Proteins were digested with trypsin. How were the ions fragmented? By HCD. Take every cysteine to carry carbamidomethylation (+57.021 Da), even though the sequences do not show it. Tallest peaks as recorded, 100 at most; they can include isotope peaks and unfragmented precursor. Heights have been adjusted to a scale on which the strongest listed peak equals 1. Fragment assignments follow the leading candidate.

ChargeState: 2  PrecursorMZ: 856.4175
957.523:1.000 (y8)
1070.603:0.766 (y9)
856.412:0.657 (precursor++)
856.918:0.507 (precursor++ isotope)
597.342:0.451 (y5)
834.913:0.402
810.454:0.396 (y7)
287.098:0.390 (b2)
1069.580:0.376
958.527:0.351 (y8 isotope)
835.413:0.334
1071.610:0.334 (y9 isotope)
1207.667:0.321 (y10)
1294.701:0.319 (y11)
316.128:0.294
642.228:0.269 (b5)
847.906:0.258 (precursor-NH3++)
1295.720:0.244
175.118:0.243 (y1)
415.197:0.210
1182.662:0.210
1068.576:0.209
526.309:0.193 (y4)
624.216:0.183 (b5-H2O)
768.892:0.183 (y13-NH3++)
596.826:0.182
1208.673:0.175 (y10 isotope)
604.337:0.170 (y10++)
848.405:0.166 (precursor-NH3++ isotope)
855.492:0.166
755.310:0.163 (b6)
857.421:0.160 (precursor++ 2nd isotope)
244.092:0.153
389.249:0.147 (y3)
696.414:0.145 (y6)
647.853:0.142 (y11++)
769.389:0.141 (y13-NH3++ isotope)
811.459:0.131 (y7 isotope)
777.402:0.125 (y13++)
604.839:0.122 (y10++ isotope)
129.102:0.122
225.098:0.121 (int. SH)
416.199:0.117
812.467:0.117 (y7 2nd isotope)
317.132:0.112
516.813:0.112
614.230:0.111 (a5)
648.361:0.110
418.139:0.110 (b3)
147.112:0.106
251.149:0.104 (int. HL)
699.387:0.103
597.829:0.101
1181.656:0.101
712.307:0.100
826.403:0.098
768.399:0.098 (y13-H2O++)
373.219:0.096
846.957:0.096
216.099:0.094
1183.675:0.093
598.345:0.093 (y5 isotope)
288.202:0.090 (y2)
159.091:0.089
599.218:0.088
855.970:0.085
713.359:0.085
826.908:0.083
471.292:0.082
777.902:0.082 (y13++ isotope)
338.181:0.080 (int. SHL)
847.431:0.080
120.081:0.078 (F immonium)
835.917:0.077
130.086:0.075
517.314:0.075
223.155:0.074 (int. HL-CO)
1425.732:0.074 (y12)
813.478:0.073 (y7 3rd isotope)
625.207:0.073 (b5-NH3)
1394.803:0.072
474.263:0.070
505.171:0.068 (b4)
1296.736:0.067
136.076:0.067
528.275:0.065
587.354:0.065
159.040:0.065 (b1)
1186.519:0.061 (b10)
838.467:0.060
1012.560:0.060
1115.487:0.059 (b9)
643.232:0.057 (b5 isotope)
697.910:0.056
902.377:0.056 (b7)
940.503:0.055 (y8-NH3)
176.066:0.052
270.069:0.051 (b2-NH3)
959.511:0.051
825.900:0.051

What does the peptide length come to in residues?
14 residues.

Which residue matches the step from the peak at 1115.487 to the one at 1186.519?
The spacing of 71.032 matches alanine (A), whose residue mass is 71.037.

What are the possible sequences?
(+43.01)-DQMSHLFNVAHTLR (99%)

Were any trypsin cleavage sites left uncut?
Zero missed sites.

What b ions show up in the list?
b1, b2, b3, b4, b5, b6, b7, b9 and b10.

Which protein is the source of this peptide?
Multifunctional protein CAD (CAD, P27708), residues 1935 to 1948.